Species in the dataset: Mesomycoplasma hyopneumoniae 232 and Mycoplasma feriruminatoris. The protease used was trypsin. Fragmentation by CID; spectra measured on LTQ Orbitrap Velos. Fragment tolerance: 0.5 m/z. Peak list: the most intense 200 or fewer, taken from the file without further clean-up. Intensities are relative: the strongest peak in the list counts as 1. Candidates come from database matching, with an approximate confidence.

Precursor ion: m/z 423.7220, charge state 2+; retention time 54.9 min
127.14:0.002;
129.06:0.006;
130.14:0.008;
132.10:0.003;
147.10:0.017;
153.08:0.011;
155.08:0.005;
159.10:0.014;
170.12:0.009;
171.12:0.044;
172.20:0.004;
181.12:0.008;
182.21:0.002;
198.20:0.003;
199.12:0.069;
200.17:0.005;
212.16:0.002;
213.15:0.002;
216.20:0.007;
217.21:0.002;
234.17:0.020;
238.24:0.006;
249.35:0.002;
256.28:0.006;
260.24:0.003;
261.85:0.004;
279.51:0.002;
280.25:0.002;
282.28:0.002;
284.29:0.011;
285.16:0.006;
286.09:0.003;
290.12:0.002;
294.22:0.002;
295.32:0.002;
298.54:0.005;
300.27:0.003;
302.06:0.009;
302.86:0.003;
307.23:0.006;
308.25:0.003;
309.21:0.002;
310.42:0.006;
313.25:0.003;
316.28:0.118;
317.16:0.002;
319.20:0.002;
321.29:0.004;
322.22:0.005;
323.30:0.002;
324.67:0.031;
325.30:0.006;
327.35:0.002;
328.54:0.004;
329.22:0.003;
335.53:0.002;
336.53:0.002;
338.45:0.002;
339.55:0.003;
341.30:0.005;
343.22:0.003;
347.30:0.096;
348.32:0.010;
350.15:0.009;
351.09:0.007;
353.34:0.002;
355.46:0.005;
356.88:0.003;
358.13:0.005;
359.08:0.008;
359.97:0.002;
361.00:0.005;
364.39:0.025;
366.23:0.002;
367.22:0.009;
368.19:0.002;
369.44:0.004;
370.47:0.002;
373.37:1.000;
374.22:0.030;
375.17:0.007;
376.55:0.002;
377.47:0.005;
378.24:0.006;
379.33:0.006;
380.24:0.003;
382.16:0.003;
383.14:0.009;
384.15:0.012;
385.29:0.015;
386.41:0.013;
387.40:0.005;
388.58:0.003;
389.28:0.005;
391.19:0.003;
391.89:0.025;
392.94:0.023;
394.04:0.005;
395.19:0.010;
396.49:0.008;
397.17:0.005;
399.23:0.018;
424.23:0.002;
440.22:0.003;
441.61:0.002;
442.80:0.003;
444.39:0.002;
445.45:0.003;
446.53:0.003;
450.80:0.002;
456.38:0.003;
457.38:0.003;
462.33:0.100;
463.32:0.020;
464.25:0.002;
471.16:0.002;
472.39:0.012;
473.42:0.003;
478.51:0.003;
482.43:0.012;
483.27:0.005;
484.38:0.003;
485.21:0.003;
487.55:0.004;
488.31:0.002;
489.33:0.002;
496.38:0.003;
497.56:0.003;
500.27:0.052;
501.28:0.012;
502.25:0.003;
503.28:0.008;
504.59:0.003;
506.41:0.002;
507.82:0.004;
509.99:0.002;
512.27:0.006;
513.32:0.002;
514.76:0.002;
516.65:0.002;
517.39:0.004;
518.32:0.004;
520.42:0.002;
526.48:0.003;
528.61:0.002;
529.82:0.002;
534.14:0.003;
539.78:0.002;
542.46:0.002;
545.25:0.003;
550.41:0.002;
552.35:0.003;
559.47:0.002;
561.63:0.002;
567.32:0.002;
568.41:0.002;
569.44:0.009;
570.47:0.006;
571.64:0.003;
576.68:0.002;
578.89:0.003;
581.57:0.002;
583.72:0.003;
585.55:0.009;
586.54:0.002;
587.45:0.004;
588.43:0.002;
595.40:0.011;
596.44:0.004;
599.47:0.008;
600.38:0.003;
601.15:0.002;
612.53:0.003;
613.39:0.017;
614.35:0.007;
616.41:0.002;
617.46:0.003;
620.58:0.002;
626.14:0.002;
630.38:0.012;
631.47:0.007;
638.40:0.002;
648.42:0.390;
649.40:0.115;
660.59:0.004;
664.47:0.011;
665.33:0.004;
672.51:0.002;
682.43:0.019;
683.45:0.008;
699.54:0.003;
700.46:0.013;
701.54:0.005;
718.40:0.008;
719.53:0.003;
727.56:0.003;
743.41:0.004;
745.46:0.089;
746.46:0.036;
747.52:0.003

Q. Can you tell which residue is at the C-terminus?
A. Lysine, i.e. K.

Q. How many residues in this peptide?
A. The peptide is 7 residues long.

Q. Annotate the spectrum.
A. y3 +LSK (347.30) | y4 +D (462.33) | y5 +W (648.42) | y5²⁺ (324.67) | y6 +P (745.46) | y6²⁺ (373.37) | b2 +TP (199.12) | b4 +WD (500.27) | y6-H2O²⁺ (364.39) | a2 (171.12) | y4+i (463.32) | b4+i (501.28) | y5+i (649.40) | y6+i (746.46)

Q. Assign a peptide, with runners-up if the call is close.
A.
1) TPWDLSK (confident)